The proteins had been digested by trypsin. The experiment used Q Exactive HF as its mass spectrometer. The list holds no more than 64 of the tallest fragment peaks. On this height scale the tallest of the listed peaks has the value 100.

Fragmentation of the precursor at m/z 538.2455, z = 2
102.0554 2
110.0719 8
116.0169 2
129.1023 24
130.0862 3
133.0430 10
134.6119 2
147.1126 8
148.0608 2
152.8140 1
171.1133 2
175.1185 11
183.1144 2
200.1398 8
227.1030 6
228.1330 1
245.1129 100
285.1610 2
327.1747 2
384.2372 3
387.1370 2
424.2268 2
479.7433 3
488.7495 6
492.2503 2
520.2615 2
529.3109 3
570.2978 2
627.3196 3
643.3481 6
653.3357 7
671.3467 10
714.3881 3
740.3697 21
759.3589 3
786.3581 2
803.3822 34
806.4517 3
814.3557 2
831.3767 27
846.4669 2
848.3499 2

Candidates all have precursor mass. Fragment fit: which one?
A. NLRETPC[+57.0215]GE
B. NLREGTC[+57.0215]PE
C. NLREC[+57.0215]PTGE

The answer is B.

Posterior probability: 99%
Assignments:
148.0608  y1
245.1129  y2
848.3499  y7
228.1330  b2
384.2372  b3
570.2978  b5
671.3467  b6
831.3767  b7
227.1030  y2-H2O
387.1370  y3-H2O
653.3357  b6-H2O
327.1747  b6-H2O^2
814.3557  b7-NH3
200.1398  a2
643.3481  a6
803.3822  a7
102.0554  immonium E
133.0430  immonium C(cam)